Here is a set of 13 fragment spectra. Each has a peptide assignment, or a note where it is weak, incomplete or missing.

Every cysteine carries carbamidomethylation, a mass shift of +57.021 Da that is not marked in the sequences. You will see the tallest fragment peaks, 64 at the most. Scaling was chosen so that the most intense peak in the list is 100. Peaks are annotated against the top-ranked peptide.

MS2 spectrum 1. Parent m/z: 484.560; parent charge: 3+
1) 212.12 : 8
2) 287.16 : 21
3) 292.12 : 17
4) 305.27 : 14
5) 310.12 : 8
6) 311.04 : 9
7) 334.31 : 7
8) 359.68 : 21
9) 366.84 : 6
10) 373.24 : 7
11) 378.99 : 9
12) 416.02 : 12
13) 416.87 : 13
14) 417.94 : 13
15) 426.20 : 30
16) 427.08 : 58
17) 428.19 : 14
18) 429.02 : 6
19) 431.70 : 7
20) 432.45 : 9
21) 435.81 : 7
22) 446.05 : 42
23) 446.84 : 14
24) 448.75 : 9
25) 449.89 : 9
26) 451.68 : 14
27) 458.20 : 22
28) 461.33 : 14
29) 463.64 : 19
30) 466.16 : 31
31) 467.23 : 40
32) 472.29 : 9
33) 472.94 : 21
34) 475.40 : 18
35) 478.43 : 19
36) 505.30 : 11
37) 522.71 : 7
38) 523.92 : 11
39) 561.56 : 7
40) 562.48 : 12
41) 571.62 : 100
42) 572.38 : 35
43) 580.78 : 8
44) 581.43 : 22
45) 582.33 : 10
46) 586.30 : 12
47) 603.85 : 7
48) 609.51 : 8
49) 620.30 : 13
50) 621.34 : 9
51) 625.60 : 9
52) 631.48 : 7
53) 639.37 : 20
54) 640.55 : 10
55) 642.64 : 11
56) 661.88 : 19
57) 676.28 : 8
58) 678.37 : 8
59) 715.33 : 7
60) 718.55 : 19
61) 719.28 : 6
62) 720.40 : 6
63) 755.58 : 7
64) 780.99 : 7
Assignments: 467.23 is y3 +YQ(deam)R, 719.28 is y5 +HD, 416.87 is y6 2+ +L, 466.16 is y7 2+ +V, 571.62 is y9 2+ +PN, 310.12 is b3 +DGH, 620.30 is b6 +PNV, 435.81 is b8 2+ +LH, 639.37 is b11 2+ +DYQ(deam), 287.16 is y2-NH3, 715.33 is b7-H2O, 292.12 is b3-H2O or y4 2+
Candidates, best first:
* DGHPNVLHDYQ(deam)R (possible, 50%)
* DGHPN(deam)VLHDYQR (possible, 40%)
Protein: Huntingtin-interacting protein 1-related protein (Hip1r, Q9JKY5)

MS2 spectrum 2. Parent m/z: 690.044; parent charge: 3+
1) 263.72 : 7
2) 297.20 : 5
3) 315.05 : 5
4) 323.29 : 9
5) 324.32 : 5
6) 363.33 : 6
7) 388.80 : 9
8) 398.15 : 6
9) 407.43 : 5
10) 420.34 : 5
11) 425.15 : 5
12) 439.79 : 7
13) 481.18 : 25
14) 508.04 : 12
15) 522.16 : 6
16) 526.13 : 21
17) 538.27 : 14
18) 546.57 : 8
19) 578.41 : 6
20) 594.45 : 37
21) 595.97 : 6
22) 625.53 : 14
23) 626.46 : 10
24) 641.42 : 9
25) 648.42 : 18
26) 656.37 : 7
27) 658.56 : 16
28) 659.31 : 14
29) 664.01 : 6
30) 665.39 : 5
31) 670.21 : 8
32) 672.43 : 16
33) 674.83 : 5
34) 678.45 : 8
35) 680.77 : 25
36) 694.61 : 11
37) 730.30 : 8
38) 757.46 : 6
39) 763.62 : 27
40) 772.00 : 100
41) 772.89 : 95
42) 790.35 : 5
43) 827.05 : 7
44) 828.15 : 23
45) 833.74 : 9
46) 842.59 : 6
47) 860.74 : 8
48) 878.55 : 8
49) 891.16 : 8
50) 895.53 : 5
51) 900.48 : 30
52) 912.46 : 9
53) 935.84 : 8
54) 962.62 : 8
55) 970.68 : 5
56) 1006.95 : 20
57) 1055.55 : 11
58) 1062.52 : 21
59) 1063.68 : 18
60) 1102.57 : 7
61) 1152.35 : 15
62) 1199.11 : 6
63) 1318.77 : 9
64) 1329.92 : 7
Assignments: 1062.52 is y10, 772.00 is y15 2+, 900.48 is y17 2+ +QQ, 935.84 is y18 2+ +A, 891.16 is y17-H2O 2+, 878.55 is y8 or b9, 1063.68 is y10 iso1
Candidates, best first:
* TPAQQPGPTKPSPQQPIPAK (confident, 99%)
Formula: C92H150N26O28
Order taken from the database: T1-P2, P6-K10, P11-K20

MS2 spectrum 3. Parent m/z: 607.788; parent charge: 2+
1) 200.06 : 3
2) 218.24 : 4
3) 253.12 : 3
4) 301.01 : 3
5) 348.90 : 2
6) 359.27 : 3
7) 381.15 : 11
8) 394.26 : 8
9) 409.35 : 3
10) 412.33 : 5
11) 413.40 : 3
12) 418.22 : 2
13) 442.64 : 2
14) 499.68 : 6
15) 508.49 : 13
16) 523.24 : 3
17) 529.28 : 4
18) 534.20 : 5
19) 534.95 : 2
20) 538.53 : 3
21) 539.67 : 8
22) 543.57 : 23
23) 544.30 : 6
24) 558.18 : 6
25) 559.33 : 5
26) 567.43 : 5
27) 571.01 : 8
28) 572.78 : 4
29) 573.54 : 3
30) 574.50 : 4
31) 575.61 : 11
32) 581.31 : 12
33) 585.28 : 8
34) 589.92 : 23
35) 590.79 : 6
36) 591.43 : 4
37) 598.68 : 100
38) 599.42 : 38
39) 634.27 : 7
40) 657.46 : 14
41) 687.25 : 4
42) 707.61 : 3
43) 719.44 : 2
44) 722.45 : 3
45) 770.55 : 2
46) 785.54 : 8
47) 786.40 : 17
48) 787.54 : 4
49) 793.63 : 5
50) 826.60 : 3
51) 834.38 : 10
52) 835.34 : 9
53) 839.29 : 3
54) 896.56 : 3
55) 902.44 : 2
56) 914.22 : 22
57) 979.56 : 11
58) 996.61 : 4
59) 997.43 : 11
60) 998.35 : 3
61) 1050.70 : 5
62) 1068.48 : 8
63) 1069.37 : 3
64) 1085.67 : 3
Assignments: 218.24 is y2 +AK, 381.15 is y3 +Y, 657.46 is y5 +EF, 786.40 is y6 +Q(deam), 508.49 is y8 2+ +TQ, 558.18 is b6, 687.25 is b7 +E, 834.38 is b8 +F, 997.43 is b9 +Y, 1068.48 is b10 +A, 979.56 is b9-H2O, 598.68 is precursor-H2O 2+, 787.54 is y6 iso1, 998.35 is b9 iso1, 1069.37 is b10 iso1
Candidates, best first:
* GAATQQ(deam)EFYAK (likely, 65%)
* GAATQ(deam)QEFYAK (unlikely, 35%)

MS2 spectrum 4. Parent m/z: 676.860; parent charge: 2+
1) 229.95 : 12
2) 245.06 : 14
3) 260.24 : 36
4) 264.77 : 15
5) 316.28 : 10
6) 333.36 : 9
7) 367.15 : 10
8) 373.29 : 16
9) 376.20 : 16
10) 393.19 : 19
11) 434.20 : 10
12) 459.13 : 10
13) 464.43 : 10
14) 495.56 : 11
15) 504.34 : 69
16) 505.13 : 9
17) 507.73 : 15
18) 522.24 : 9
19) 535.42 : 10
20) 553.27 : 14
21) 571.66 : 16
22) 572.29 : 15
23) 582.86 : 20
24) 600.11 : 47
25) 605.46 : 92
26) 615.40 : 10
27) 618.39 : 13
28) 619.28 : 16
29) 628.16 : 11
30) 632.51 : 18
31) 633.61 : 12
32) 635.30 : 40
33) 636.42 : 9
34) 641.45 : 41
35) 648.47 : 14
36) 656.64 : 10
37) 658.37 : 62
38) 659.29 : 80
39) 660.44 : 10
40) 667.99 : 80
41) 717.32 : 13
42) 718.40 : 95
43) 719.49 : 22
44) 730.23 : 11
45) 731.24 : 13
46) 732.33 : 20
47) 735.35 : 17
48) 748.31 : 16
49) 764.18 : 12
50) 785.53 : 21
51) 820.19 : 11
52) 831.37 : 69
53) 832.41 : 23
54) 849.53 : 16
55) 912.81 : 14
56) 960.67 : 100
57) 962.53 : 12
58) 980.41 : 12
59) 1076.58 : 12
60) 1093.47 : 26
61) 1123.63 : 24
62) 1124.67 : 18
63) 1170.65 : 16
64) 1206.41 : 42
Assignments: 260.24 is y2 +LK, 373.29 is y3 +L, 504.34 is y4 +M, 605.46 is y5 +T, 718.40 is y6 +L, 831.37 is y7 +I, 960.67 is y8 +E, 1123.63 is y9 +Y, 229.95 is b2 +N(deam)N, 393.19 is b3 +Y, 522.24 is b4 +E, 635.30 is b5 +I, 748.31 is b6 +L, 849.53 is b7 +T, 980.41 is b8 +M, 1093.47 is b9 +L, 1206.41 is b10 +L, 376.20 is b3-NH3, 962.53 is b8-H2O, 1076.58 is b9-NH3, 667.99 is precursor-H2O 2+, 636.42 is b5 iso1, 719.49 is y6 iso1, 1124.67 is y9 iso1
Candidates, best first:
* N(deam)NYEILTMLLK (possible, 60%)
* NN(deam)YEILTMLLK (possible, 40%)

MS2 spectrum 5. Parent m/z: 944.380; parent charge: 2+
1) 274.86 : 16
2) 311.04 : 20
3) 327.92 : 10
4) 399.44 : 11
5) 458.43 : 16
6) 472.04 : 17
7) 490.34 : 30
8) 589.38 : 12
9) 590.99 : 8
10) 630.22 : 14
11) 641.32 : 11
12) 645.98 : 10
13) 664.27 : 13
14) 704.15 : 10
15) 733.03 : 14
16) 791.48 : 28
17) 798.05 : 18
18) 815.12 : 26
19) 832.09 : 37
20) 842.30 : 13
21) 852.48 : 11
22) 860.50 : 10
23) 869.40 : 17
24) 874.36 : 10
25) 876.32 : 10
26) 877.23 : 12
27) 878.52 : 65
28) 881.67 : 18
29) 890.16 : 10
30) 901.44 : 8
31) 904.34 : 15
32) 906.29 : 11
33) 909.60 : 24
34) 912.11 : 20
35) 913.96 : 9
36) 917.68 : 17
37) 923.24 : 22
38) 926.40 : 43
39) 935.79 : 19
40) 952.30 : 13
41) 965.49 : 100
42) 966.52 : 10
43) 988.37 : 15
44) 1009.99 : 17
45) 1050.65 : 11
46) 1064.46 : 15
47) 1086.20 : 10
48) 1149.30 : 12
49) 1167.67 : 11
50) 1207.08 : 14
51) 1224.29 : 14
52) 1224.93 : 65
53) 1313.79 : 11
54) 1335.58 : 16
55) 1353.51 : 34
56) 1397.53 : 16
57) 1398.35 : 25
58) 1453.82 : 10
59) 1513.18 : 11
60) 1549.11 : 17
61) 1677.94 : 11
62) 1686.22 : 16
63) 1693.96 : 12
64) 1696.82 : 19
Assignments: 490.34 is y4, 589.38 is y5 +V, 704.15 is y6 +D, 791.48 is y7 +S, 878.52 is y8 +S, 965.49 is y9 +S, 1064.46 is y10 +V, 1224.93 is y11 +C, 1353.51 is y12 +E, 664.27 is b5, 923.24 is b7 +CV, 1398.35 is b12, 860.50 is y8-H2O, 1335.58 is y12-H2O, 906.29 is b7-NH3, 966.52 is y9 iso1
Candidates, best first:
* CN(deam)CVECVSSSDVDSLR (probable, 90%)
Formula: C71H118N22O32S3
Order taken from the database: C1-V4, D13-R16

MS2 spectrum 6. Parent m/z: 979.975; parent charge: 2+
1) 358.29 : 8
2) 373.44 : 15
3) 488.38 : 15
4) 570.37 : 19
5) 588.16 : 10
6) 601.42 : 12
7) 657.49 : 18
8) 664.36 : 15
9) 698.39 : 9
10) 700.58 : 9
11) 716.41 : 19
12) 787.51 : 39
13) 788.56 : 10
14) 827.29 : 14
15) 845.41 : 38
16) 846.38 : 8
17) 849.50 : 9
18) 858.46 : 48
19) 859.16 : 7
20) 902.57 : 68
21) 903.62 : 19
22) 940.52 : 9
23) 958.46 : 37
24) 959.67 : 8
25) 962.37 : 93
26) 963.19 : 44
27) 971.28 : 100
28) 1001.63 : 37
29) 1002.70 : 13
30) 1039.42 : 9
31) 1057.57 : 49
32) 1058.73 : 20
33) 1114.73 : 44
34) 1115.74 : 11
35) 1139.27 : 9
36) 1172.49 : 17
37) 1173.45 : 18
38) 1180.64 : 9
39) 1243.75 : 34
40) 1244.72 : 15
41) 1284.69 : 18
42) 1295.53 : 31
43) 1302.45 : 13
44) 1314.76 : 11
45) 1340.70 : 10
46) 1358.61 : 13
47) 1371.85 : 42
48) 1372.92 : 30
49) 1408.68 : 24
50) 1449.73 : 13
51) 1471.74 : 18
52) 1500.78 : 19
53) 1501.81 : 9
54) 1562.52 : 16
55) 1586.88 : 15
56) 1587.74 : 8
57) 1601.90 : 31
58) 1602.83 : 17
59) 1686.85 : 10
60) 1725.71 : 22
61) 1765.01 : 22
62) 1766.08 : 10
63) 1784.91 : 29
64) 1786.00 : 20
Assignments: 657.49 is y5, 1180.64 is y10, 1295.53 is y11 +D, 1408.68 is y12 +L, 858.46 is y15 2+ +PPI, 664.36 is b6, 1139.27 is b11, 1302.45 is b12 +Y, 1449.73 is b13 +F, 1562.52 is b14 +L, 1725.71 is b15 +Y, 849.50 is b8-NH3 or y15-H2O 2+, 971.28 is precursor-H2O 2+
Candidates, best first:
* (fo)-NTPPILDSDGTYFLYSK (likely, 80%)
* NT(fo)PPILDSDGTYFLYSK (unlikely, 5%)

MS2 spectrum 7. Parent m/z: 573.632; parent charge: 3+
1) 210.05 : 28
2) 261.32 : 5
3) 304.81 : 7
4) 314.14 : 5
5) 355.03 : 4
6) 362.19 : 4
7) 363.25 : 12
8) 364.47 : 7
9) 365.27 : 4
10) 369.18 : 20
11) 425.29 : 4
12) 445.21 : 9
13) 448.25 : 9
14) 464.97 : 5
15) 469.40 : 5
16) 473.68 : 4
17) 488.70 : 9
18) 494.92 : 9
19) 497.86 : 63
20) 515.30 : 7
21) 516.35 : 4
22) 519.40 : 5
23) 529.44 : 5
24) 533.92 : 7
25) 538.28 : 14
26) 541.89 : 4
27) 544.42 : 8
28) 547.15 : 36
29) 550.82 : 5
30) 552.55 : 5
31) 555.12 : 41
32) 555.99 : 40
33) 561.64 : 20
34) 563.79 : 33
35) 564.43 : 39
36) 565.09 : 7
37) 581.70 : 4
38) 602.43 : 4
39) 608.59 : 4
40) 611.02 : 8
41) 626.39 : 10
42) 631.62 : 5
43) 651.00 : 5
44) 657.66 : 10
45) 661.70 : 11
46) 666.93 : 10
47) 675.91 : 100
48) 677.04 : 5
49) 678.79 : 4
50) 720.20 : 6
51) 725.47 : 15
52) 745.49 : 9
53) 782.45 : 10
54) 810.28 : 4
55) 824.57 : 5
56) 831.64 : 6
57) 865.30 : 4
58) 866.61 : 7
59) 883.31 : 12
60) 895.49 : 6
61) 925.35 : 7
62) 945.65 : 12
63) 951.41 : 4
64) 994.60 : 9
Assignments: 369.18 is y3 +PPR, 626.39 is y5 +QE, 725.47 is y6 +V, 363.25 is y6 2+, 824.57 is y7 +V, 469.40 is y8 2+ +L, 782.45 is b8, 895.49 is b9 +L, 448.25 is b9 2+, 994.60 is b10 +V, 497.86 is b10 2+, 547.15 is b11 2+ +V, 675.91 is b13 2+ +QE, 538.28 is b11-H2O 2+, 666.93 is b13-H2O 2+
Candidates, best first:
* HNLSN(deam)GSALVVQEPPR (likely, 70%)
* HN(deam)LSNGSALVVQEPPR (unlikely, 5%)

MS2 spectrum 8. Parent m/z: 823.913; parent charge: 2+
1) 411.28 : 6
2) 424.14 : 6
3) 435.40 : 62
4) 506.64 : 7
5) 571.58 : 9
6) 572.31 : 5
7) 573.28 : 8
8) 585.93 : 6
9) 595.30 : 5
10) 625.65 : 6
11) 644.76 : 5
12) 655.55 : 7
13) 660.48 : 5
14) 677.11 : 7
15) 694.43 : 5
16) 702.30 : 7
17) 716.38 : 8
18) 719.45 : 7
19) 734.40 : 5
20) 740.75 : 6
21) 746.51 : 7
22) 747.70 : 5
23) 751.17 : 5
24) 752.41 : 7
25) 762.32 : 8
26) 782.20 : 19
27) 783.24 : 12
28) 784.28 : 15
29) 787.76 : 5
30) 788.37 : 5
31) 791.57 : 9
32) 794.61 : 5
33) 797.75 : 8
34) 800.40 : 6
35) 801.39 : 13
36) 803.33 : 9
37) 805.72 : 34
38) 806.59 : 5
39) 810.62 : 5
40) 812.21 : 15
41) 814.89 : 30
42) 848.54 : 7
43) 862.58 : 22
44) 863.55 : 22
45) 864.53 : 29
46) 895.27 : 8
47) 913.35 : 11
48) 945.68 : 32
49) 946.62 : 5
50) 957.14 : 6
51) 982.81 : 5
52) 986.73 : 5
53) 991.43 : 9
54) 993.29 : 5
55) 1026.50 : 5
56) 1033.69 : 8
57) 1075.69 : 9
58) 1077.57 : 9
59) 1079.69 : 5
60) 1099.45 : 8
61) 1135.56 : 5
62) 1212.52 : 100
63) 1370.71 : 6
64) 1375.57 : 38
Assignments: 435.40 is y3 +YPR, 734.40 is y6 +GEI, 424.14 is y7 2+ +I, 1033.69 is y8 +W, 800.40 is b7, 913.35 is b8 +I, 1099.45 is b10 +GE, 1212.52 is b11 +I, 1375.57 is b12 +Y, 716.38 is y6-H2O, 782.20 is b7-H2O, 814.89 is precursor-H2O 2+
Candidates, best first:
* (fo)-TGQGLEWIGEIYPR (probable, 85%)
Formula: C75H111N19O23
Order taken from the database: T1-E6, G9-E10, P13-R14

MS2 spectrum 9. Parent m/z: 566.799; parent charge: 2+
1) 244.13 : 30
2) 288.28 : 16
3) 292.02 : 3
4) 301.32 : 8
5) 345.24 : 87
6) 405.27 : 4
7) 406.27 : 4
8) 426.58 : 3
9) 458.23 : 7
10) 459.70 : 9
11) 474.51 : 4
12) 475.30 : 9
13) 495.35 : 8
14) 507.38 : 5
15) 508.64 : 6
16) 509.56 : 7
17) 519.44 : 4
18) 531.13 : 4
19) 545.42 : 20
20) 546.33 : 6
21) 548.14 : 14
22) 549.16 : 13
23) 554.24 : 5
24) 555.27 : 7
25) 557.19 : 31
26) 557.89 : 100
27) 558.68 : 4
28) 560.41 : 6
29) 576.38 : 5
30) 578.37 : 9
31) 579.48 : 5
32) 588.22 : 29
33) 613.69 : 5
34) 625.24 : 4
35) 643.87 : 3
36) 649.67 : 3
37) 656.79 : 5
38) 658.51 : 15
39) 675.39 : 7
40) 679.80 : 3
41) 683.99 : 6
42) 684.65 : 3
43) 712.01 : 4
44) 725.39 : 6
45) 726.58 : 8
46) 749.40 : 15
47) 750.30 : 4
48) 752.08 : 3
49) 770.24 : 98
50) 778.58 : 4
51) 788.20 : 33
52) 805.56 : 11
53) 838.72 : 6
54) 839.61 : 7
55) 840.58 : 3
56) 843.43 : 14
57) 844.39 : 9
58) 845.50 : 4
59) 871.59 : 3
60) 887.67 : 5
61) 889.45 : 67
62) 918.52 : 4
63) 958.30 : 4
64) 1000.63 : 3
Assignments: 244.13 is y2 +PK, 345.24 is y3 +T, 458.23 is y4 +L, 545.42 is y5 +S, 658.51 is y6 +I, 805.56 is y7 +M(ox), 918.52 is y8 +L, 459.70 is y8 2+, 475.30 is b4, 588.22 is b5 +I, 675.39 is b6 +S, 788.20 is b7 +L, 889.45 is b8 +T, 871.59 is b8-H2O, 557.89 is precursor-H2O 2+, 546.33 is y5 iso1
Candidates, best first:
* (fo)-DALM(ox)ISLTPK (probable, 90%)
Formula: C49H85N11O17S
Order taken from the database: D1-A2, P9-K10

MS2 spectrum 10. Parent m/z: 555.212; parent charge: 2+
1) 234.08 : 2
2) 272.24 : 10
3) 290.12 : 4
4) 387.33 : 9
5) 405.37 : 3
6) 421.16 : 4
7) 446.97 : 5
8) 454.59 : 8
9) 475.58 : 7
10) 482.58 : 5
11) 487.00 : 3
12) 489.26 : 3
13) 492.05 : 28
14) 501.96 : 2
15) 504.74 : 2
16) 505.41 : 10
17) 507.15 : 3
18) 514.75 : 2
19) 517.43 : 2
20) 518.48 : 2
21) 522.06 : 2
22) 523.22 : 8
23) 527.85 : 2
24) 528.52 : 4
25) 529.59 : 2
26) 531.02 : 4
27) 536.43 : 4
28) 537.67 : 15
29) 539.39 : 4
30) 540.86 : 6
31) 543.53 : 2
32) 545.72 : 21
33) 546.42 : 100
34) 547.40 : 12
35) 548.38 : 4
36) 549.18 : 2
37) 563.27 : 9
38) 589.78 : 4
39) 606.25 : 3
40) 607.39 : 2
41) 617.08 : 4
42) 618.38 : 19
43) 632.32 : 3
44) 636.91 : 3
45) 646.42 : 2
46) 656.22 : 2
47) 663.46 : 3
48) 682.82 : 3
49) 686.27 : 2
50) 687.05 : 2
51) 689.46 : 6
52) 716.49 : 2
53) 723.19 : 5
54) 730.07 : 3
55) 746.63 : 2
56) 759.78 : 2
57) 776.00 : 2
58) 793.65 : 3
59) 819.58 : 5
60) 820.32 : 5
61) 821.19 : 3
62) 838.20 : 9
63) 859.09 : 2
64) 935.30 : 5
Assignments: 272.24 is y2 +PR, 387.33 is y3 +D, 618.38 is y5 +AC, 689.46 is y6 +A, 290.12 is b2 +(fo)-NM(ox), 421.16 is b3 +M, 492.05 is b4 +A, 563.27 is b5 +A, 723.19 is b6 +C, 838.20 is b7 +D, 935.30 is b8 +P, 546.42 is precursor-H2O 2+
Candidates, best first:
* (fo)-NM(ox)MAACDPR (probable, 85%)
Formula: C41H68N14O16S3
Order taken from the database: N1-M2

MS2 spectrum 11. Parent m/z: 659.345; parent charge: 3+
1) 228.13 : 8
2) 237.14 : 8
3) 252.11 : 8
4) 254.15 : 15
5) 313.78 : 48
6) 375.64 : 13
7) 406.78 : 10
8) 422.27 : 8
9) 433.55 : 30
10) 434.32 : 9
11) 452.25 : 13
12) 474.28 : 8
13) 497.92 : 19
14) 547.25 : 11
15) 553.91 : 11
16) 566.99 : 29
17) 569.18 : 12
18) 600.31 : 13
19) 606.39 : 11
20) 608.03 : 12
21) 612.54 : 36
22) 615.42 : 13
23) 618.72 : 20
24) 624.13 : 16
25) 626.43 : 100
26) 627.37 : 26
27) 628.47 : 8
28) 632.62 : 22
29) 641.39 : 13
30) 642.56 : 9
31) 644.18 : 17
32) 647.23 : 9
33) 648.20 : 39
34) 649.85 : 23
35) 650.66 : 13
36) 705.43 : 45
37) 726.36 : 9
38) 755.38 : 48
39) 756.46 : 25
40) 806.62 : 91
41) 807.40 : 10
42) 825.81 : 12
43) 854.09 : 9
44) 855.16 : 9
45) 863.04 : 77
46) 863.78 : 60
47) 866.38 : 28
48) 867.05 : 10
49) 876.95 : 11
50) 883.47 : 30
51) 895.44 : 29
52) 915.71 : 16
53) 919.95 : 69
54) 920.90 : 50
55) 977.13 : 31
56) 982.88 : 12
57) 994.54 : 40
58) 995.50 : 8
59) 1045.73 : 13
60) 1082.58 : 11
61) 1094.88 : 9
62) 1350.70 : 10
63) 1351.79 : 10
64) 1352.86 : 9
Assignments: 626.43 is y5, 313.78 is y5 2+, 755.38 is y6 +E, 883.47 is y7 +Q, 705.43 is y13 2+, 806.62 is y15 2+ +SN(deam), 863.04 is y16 2+ +L, 919.95 is y17 2+ +N, 252.11 is b2 +HN, 452.25 is b4 +LS, 895.44 is b9, 994.54 is b10 +V, 497.92 is b10 2+, 547.25 is b11 2+ +V, 1350.70 is b13 +QE, 915.71 is b17 2+, 854.09 is y16-H2O 2+, 627.37 is y5 iso1, 756.46 is y6 iso1, 995.50 is b10 iso1, 1351.79 is b13 iso1
Candidates, best first:
* HNLSN(deam)GSALVVQEPPREK (confident, 98%)
Formula: C84H138N26O29
Order taken from the database: G6-L9, P14-E17

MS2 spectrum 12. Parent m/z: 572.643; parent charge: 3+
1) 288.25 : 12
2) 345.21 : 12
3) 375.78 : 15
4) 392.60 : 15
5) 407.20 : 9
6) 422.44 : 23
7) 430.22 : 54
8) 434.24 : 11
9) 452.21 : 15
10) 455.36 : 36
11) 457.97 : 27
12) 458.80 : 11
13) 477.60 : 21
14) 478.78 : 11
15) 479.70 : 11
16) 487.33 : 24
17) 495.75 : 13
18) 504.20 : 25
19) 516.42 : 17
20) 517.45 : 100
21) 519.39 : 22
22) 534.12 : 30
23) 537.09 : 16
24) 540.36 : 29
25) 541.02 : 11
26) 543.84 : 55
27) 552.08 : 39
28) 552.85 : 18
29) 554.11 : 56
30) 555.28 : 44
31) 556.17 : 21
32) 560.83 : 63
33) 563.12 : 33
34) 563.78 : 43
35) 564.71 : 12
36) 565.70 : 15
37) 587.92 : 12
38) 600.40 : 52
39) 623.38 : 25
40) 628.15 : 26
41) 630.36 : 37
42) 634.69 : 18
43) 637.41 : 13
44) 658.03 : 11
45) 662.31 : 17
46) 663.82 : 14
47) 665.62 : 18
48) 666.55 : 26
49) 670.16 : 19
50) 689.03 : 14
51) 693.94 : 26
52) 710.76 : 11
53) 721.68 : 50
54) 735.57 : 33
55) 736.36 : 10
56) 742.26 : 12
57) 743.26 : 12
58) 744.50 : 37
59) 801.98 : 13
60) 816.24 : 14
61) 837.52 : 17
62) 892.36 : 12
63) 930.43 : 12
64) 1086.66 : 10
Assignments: 430.22 is y4, 517.45 is y5 +S, 630.36 is y6 +L, 637.41 is y12 2+, 693.94 is y13 2+ +L, 744.50 is y14 2+ +T, 801.98 is y15 2+ +D, 1086.66 is b10, 543.84 is b10 2+, 600.40 is b11 2+ +L, 721.68 is b14 2+ +SGV
Candidates, best first:
* LDTLN(deam)AEKEALSGVVR (possible, 45%)

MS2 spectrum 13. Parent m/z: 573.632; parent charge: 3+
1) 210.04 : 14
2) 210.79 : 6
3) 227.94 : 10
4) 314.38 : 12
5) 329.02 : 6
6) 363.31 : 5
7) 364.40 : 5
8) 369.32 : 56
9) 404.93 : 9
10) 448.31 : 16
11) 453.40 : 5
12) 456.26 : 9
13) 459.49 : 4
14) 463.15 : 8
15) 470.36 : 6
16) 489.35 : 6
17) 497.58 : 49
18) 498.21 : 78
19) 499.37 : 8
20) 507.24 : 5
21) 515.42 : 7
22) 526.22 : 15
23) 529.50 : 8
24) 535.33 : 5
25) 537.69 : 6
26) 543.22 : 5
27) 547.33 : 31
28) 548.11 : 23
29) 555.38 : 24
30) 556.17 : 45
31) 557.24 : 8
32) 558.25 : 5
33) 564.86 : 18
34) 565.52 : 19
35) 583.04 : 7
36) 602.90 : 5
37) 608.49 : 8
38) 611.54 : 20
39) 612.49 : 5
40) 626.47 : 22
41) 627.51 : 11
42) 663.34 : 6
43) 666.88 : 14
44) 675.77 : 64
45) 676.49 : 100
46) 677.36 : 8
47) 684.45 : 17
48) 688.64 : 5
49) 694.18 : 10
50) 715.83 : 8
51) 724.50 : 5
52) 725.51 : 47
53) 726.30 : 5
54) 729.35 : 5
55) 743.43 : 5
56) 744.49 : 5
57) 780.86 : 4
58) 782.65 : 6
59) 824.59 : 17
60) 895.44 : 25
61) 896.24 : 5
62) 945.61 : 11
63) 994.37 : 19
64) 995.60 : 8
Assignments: 369.32 is y3 +PPR, 626.47 is y5 +QE, 725.51 is y6 +V, 363.31 is y6 2+, 824.59 is y7 +V, 453.40 is b4, 895.44 is b9, 448.31 is b9 2+, 497.58 is b10 2+ +V, 547.33 is b11 2+ +V, 611.54 is b12 2+ +Q, 675.77 is b13 2+ +E, 724.50 is b14 2+ +P, 608.49 is y5-H2O, 666.88 is b13-H2O 2+, 627.51 is y5 iso1
Candidates, best first:
* HN(deam)LSNGSALVVQEPPR (possible, 50%)
* HNLSN(deam)GSALVVQEPPR (possible, 45%)

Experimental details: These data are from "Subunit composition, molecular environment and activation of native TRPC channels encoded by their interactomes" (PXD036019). Organisms in this study: Mus musculus and Rattus norvegicus. The peptides result from digestion with trypsin. MS2 resolution: low (0.5 m/z tolerance).